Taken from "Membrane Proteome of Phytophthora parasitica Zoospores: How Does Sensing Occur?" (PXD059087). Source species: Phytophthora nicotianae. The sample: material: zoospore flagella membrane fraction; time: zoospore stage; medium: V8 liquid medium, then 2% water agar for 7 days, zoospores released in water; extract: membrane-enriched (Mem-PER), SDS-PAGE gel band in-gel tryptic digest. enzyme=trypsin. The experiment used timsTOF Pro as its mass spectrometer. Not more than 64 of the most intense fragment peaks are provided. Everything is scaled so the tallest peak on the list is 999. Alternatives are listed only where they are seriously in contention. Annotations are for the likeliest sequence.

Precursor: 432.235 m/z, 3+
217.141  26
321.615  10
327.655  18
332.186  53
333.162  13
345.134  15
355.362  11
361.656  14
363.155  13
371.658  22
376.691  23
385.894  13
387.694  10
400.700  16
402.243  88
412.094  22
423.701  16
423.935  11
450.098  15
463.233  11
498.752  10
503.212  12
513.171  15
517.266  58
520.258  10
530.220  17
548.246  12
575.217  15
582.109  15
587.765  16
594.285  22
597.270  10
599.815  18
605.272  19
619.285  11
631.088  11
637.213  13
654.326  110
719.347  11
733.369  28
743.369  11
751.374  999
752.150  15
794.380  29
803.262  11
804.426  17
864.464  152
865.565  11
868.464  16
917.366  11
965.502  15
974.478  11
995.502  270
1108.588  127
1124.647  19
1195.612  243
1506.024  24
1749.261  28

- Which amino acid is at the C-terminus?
  K (lysine).

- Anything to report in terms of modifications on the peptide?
  None to report.

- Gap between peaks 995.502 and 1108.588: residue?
  gap=113.086; residue=leucine or isoleucine (L/I); residue mass=113.084

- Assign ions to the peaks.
  y4 = 402.243; y5 +D = 517.266; y6 +H = 654.326; y7 +P = 751.374; y8 +L = 864.464; y9 +M = 995.502; y10 +I = 1108.588; y11 +S = 1195.612; y7-18 = 733.369; internal-LPHD = 463.233; internal-PHDPT = 548.246; internal-PHDPTG = 605.272

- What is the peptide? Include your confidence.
  VSIMLPHDPTGK
Certainty: firm, 99%

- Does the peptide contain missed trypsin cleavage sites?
  No.